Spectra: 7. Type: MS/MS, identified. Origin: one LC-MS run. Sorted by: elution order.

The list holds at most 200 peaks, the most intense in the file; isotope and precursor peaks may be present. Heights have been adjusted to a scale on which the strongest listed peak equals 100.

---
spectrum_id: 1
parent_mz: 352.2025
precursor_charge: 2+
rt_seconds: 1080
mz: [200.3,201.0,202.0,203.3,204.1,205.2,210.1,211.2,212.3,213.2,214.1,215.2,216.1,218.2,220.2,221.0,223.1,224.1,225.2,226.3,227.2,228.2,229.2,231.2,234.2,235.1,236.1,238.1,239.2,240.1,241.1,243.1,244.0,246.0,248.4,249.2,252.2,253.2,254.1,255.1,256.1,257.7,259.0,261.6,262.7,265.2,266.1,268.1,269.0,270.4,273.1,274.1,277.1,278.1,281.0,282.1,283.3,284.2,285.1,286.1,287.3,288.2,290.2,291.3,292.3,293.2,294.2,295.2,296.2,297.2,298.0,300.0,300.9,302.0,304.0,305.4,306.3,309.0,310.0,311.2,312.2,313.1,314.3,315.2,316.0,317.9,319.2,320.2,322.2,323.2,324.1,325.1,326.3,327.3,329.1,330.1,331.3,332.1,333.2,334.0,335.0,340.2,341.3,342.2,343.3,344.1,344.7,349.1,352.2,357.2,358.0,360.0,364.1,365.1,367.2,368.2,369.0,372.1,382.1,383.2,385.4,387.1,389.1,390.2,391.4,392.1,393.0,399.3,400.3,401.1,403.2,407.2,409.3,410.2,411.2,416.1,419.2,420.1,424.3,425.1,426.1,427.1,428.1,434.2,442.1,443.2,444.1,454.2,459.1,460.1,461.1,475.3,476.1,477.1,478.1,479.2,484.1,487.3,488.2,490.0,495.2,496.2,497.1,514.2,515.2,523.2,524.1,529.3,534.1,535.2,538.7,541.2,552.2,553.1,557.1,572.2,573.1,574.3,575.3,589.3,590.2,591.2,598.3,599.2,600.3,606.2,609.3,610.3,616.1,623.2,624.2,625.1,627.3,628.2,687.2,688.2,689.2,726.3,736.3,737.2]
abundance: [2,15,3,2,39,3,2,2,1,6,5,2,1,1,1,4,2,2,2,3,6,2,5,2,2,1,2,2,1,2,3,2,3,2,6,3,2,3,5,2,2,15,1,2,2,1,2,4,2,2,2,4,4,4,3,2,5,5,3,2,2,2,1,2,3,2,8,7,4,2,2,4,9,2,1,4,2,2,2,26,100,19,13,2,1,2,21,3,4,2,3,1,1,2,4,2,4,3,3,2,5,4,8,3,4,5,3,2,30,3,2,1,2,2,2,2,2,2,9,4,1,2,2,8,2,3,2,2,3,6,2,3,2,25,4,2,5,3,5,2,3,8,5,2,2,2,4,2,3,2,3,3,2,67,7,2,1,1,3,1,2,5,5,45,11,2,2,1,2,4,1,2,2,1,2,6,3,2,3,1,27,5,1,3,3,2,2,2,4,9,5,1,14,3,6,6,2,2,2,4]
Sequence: IISADGK, probability 98%
Peak annotations:
204.1 → y2
319.2 → y3
390.2 → y4
477.1 → y5
590.2 → y6
478.1 → y5 isotope
591.2 → y6 isotope

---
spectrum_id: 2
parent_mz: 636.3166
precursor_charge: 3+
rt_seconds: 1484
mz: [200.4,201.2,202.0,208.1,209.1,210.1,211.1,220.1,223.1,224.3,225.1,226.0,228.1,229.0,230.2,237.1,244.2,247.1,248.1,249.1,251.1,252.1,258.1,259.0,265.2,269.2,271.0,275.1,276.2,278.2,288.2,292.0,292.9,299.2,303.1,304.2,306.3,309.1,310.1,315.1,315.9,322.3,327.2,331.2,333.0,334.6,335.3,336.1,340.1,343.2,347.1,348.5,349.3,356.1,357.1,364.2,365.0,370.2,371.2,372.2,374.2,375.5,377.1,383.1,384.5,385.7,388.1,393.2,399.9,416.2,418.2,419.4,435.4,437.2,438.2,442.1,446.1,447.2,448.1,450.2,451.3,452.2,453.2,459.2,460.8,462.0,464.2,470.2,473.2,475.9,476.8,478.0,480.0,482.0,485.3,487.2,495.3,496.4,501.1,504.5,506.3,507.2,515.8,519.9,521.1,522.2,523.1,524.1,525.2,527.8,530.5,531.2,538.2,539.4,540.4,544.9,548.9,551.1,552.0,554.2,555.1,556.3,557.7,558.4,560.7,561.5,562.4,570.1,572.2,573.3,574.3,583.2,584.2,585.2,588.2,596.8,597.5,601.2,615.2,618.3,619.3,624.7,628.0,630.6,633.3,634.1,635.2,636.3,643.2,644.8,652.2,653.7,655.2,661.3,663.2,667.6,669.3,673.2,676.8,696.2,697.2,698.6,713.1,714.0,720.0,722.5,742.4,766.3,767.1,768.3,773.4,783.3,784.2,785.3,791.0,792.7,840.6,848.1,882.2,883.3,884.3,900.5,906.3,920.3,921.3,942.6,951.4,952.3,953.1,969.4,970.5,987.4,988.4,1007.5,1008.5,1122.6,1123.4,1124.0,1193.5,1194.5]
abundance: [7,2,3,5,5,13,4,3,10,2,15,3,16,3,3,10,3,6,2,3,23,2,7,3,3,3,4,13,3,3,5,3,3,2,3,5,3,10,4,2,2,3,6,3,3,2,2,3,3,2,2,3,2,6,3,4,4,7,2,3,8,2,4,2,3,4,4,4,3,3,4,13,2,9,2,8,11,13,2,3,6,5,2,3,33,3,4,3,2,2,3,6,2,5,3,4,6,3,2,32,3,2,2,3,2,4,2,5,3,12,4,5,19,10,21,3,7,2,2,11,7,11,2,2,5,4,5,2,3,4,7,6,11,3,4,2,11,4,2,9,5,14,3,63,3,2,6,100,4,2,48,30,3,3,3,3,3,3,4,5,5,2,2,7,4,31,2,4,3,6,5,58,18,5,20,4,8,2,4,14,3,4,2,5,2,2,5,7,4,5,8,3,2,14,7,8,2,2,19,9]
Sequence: QVVHHLADSHMNSYIR, probability 99%
Peak annotations:
288.2 → y2
538.2 → y4
652.2 → y5
783.3 → y6
920.3 → y7
460.8 → y7²⁺
1007.5 → y8
504.5 → y8²⁺
1122.6 → y9
1193.5 → y10
597.5 → y10²⁺
653.7 → y11²⁺
722.5 → y12²⁺
791.0 → y13²⁺
527.8 → y13³⁺
840.6 → y14²⁺
228.1 → b2
327.2 → b3
464.2 → b4
900.5 → b8
987.4 → b9
540.4 → b14³⁺
495.3 → y8-H2O²⁺
210.1 → b2-H2O
309.1 → b3-H2O
446.1 → b4-H2O
447.2 → b4-NH3
583.2 → b5-H2O
584.2 → b5-NH3
768.3 → b7-NH3
969.4 → b9-H2O
442.1 → b8-NH3²⁺ or b8-H2O²⁺
630.6 → parent-H2O³⁺
448.1 → b4-NH3 isotope
585.2 → b5-NH3 isotope
784.2 → y6 isotope
921.3 → y7 isotope
988.4 → b9 isotope
1008.5 → y8 isotope
1123.4 → y9 isotope
1194.5 → y10 isotope

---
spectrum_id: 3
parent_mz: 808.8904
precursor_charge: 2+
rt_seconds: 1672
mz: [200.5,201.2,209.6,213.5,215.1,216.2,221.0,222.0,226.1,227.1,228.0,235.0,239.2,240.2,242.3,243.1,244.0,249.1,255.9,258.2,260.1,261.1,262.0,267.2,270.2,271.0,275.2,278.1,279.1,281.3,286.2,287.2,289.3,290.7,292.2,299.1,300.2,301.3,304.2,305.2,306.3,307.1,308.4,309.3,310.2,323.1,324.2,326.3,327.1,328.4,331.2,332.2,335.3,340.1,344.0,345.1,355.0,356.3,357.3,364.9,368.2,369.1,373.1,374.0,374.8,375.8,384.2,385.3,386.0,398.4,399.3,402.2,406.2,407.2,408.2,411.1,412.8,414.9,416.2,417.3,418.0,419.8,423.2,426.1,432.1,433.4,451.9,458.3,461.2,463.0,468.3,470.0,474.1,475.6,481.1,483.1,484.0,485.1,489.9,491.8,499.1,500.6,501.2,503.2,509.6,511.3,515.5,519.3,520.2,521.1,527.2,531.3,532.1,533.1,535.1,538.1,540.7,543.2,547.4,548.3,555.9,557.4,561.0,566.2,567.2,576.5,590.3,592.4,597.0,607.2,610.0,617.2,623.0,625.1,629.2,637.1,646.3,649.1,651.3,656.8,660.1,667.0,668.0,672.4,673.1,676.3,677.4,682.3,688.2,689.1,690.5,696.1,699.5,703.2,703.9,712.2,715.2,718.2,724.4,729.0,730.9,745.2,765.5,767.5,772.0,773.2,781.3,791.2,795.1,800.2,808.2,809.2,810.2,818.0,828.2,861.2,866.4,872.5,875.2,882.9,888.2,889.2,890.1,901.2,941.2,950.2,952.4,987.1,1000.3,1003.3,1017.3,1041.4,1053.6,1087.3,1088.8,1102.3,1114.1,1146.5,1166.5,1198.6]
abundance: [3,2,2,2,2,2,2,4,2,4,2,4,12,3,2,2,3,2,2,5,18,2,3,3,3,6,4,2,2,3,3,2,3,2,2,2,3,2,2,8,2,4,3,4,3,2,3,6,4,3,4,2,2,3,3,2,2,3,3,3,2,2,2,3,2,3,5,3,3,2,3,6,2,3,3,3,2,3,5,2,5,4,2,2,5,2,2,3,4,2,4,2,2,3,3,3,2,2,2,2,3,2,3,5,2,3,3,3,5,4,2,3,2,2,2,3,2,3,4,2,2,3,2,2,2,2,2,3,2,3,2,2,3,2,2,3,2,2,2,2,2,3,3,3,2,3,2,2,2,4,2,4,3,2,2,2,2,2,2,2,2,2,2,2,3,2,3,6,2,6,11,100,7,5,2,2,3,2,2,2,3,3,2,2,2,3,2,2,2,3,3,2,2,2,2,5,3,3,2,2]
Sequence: MGAAAIVDGQGNAADQK, probability 99%
Peak annotations:
275.2 → y2
461.2 → y4
646.3 → y6
260.1 → b3
331.2 → b4
402.2 → b5
384.2 → b5-H2O
800.2 → parent-H2O²⁺

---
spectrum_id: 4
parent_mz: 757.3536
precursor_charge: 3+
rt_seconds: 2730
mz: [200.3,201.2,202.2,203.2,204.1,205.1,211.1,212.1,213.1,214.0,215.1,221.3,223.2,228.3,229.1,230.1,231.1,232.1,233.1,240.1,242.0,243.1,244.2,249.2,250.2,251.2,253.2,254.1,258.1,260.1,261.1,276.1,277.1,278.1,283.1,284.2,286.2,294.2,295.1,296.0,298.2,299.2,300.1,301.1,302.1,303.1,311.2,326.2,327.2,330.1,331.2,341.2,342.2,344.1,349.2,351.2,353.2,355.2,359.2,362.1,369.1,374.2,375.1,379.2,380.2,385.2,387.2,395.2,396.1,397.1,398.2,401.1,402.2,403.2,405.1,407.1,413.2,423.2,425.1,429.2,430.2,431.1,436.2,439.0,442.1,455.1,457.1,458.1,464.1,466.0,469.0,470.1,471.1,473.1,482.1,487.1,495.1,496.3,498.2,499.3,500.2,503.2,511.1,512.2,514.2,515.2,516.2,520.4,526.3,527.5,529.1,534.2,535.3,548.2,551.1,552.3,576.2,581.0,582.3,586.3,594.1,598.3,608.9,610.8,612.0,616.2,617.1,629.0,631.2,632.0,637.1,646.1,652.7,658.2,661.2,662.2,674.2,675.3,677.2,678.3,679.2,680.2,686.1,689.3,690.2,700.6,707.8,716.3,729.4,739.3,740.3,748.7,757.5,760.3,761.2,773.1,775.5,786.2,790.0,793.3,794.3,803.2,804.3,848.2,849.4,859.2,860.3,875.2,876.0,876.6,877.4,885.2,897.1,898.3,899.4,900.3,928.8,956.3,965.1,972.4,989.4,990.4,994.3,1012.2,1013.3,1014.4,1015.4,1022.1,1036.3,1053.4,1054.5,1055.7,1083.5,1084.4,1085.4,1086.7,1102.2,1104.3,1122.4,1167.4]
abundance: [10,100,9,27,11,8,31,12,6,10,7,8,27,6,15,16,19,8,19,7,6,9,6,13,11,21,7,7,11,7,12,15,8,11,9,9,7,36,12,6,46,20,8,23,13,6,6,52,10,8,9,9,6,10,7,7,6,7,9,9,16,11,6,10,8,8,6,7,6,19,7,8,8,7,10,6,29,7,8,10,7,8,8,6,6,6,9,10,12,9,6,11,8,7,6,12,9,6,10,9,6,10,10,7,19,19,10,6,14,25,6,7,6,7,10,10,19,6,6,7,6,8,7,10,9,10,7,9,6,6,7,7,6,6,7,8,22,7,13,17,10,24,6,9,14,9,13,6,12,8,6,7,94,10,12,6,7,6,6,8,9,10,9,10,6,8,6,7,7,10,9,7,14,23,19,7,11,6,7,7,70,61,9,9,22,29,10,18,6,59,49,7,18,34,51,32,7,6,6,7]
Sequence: EVDANYFQHIPYLEQEM(+15.99)K, probability 99%
Peak annotations:
294.2 → y2
423.2 → y3
551.1 → y4
680.2 → y5
793.3 → y6
1053.4 → y8
229.1 → b2
344.1 → b3
529.1 → b5
1104.3 → b9
739.3 → b12²⁺
989.4 → b16²⁺
211.1 → b2-H2O
674.2 → b6-H2O
201.2 → a2
397.1 → b4-H2O or y6²⁺
1054.5 → y8 isotope

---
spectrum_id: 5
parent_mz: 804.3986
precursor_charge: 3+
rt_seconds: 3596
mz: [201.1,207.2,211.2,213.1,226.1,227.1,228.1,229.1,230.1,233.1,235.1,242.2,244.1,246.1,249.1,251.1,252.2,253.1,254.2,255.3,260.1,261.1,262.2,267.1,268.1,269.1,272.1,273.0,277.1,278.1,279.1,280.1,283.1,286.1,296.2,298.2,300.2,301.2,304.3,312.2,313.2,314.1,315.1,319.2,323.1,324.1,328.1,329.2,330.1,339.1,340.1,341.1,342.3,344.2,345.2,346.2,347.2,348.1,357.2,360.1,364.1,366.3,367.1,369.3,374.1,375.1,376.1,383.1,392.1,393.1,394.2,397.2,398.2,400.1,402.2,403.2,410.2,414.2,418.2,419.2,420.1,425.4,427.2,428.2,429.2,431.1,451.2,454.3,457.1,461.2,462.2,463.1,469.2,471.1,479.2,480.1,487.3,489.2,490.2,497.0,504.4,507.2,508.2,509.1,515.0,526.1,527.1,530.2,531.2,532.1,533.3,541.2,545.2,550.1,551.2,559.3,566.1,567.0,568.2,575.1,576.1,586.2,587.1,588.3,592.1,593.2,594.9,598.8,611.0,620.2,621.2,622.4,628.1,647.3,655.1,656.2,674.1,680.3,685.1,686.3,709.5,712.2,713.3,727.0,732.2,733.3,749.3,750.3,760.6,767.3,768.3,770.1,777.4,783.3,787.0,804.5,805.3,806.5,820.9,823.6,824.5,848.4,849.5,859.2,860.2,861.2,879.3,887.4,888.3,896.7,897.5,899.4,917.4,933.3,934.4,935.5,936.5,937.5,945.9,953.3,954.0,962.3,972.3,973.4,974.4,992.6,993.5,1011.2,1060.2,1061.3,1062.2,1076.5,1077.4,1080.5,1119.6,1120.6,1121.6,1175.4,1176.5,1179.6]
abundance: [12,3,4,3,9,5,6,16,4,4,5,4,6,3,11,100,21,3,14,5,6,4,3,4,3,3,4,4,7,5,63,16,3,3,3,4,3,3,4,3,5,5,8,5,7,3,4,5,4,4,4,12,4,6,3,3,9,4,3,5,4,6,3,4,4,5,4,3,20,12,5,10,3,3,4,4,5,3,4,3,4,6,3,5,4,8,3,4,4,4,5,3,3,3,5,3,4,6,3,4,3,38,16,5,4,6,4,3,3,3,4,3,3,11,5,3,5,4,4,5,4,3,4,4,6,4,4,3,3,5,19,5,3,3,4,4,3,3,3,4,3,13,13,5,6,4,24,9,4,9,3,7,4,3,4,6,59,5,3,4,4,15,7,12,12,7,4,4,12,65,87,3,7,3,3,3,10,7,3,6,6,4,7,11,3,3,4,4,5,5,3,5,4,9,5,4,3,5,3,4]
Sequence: DYLDIPGVSSSASFLFGEEHLK, probability 99%
Peak annotations:
397.2 → y3
712.2 → y6
896.7 → y17²⁺
279.1 → b2
392.1 → b3
507.2 → b4
254.2 → b4²⁺
251.1 → a2
398.2 → y3 isotope

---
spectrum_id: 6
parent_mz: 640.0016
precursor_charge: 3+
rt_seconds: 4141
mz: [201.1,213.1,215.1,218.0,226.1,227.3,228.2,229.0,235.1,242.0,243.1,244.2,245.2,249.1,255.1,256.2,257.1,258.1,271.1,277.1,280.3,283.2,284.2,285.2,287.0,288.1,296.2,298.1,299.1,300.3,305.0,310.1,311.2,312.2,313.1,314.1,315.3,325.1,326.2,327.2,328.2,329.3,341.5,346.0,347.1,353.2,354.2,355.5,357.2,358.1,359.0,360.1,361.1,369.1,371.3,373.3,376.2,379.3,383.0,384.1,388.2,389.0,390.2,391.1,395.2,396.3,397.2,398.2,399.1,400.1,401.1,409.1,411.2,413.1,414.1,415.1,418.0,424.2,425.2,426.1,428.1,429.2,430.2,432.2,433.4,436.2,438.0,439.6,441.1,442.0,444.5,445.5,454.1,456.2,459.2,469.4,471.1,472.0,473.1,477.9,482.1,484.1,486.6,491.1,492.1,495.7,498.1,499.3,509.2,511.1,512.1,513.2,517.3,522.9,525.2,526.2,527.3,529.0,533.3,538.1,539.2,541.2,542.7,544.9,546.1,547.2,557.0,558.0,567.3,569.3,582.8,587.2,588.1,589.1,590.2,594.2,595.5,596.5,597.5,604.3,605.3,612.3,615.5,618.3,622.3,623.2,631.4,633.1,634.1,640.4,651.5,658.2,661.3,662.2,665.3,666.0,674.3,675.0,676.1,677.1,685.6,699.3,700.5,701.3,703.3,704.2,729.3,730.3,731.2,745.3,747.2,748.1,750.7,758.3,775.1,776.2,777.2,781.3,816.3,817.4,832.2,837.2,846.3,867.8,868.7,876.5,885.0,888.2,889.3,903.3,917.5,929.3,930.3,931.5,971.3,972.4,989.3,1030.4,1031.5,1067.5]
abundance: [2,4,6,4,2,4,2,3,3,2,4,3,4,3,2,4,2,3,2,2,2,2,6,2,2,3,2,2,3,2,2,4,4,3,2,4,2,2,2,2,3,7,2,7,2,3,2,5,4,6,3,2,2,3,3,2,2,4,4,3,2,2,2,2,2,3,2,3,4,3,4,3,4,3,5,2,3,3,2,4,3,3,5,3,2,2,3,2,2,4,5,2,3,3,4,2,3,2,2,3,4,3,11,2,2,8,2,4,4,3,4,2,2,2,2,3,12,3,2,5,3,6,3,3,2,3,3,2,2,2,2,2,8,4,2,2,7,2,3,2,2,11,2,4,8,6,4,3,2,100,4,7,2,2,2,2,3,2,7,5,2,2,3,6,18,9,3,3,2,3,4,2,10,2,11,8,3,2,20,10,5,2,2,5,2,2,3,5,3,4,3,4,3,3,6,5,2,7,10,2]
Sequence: C(+57.02)GSIEEVITLIDELQAK, probability 99%
Peak annotations:
346.0 → y3
459.2 → y4
588.1 → y5
703.3 → y6
816.3 → y7
929.3 → y8
1030.4 → y9
622.3 → y11²⁺
750.7 → y13²⁺
305.0 → b3
418.0 → b4
547.2 → b5
676.1 → b6
775.1 → b7
888.2 → b8
989.3 → b9
495.7 → b9²⁺
486.6 → b9-H2O²⁺ or b9-NH3²⁺
589.1 → y5 isotope
704.2 → y6 isotope
817.4 → y7 isotope
889.3 → b8 isotope
930.3 → y8 isotope

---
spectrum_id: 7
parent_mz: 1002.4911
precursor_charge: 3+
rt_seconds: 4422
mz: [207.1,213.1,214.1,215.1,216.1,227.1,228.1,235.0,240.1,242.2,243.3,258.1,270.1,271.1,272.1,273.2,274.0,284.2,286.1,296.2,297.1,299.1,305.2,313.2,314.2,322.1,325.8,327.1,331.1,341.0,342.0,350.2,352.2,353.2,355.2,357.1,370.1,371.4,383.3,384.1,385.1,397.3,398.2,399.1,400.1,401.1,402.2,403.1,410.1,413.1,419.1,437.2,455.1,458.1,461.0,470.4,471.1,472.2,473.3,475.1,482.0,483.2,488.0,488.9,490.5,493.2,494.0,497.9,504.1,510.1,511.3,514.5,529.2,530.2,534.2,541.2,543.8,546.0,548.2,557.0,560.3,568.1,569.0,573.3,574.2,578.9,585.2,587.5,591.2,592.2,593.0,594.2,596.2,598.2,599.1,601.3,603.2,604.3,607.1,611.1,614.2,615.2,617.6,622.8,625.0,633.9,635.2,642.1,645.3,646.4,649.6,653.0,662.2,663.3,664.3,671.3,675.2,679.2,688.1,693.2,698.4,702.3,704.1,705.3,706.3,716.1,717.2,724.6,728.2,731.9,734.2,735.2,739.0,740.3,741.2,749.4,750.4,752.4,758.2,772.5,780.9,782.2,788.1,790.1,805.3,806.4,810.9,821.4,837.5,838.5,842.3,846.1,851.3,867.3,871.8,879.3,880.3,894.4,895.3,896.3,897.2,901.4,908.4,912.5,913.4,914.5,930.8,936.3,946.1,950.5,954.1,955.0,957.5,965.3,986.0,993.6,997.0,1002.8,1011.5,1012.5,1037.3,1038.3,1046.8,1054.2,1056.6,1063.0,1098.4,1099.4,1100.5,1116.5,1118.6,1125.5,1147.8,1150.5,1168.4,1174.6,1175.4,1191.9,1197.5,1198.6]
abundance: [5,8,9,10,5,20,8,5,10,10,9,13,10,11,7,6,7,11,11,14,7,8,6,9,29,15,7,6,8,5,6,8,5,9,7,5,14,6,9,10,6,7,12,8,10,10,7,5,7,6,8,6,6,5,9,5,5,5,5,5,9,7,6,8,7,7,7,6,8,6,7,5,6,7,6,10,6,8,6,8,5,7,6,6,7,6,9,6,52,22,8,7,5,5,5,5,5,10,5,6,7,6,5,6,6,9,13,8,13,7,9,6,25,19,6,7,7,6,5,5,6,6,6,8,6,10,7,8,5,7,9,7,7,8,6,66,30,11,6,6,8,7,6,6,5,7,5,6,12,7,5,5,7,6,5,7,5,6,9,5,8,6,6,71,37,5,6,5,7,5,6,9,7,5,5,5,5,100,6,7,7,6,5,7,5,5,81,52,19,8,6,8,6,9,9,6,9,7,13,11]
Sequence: FSPESWYGTIEQLGVNVWYSAPTAFR, probability 90%
Peak annotations:
322.1 → y2
591.2 → y5
662.2 → y6
749.4 → y7
912.5 → y8
1098.4 → y9
1197.5 → y10
235.0 → b2
548.2 → b5
734.2 → b6
897.2 → b7
1168.4 → b10
574.2 → y5-NH3
879.3 → b7-H2O
936.3 → b8-H2O
1150.5 → b10-H2O
592.2 → y5 isotope
750.4 → y7 isotope
913.4 → y8 isotope
1099.4 → y9 isotope
1198.6 → y10 isotope

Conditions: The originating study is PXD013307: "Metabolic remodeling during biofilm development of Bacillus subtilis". Species of origin: Bacillus subtilis subsp. subtilis NCIB 3610 = ATCC 6051 = DSM 10. Sample details: strain: NCIB 3610; material: pellicle biofilm cells; time: 28 h. Proteins were digested with trypsin. Dissociation method: HCD. MS2 resolution: low (0.5 m/z tolerance).